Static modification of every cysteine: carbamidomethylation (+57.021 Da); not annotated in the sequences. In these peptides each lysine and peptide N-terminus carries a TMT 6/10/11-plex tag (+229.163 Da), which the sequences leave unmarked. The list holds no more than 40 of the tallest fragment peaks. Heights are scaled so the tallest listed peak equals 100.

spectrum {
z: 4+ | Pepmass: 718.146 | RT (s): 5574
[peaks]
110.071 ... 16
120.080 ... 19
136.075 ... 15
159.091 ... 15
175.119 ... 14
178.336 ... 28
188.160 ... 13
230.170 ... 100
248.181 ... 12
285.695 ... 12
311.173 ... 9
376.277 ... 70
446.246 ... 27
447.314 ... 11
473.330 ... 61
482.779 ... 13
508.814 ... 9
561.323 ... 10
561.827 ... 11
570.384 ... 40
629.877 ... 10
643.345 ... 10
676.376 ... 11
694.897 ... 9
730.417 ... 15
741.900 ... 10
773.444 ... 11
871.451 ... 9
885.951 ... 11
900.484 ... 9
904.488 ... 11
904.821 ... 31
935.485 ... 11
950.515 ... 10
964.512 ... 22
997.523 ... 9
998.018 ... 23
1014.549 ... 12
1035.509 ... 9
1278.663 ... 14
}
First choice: TDVNKIEEFLEEVLCPPK + a sodium ion in place of a proton (+21.982 Da) (site open)
Confidence in the match: 0.90
Protein match: Chloride intracellular channel protein 4 (CLIC4, Q9Y696) | Location: 86-103 | Species: Homo sapiens | Precursor neutral mass: 2868.555 Da
Peak assignments: 120.080 [imm. F], 230.170 [tag ion], 285.695 [y3(2+)], 376.277 [y1], 446.246 [b2], 473.330 [y2], 508.814 [b5(2+)], 570.384 [y3], 629.877 [b7(2+)], 730.417 [y4], 741.900 [y10(2+)], 964.512 [b12(2+)]

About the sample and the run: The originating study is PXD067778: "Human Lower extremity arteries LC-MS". The sample was obtained from Homo sapiens. Experimental condition: material: lower extremity artery. Protein cleavage by trypsin. For these measurements the instrument was TripleTOF 5600 and fragmentation was done by HCD.